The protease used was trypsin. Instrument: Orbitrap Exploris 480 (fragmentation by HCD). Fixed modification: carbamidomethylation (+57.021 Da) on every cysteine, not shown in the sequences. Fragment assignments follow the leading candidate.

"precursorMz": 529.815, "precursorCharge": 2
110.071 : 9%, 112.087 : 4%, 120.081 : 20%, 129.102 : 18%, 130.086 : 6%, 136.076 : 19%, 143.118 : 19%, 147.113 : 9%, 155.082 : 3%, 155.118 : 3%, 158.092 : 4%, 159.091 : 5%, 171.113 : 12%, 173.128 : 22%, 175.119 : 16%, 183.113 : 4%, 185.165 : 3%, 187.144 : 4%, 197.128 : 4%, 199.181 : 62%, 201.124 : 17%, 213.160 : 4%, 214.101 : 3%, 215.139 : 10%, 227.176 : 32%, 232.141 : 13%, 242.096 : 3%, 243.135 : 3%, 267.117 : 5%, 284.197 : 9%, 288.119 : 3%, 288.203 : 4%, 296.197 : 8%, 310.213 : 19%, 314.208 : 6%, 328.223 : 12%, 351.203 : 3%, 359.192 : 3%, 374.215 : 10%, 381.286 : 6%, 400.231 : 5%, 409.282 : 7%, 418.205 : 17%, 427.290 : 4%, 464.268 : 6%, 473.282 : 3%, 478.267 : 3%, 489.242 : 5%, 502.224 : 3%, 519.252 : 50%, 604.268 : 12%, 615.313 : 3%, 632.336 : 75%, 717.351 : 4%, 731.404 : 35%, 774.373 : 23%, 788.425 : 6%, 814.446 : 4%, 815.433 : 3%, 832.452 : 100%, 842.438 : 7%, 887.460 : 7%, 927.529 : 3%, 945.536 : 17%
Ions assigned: 175.12 y1+ +R | 232.14 y2+ +G | 418.21 y4+ +GE | 519.25 y5+ +T | 632.34 y6+ +L | 731.40 y7+ +V | 832.45 y8+ +T | 945.54 y9+ +L | 227.18 b2+ +IL | 328.22 b3+ +T | 427.29 b4+ +V | 158.09 y1-NH3+ | 502.22 y5-NH3+ | 615.31 y6-NH3+ | 814.45 y8-H2O+ | 815.43 y8-NH3+ | 927.53 y9-H2O+ | 464.27 y9-H2O++ | 310.21 b3-H2O+ | 409.28 b4-H2O+ | 199.18 a2+ | 173.13 int. TV-CO | 183.11 int. TV-H2O | 185.17 int. VL-CO | 187.14 int. LT-CO | 197.13 int. LT-H2O | 201.12 int. TV | 213.16 int. VL | 215.14 int. LT | 288.12 int. TGE | 296.20 int. LTV-H2O | 314.21 int. LTV | 112.09 R-NH3 immonium
Best match: ILTVLTGEGR [0.99]
Calculated monoisotopic mass: 1057.6132 Da
Cleavages seen: 8 of 9
Measured neutral mass: 1057.615 Da
Residues the ladder does not order: G7-E8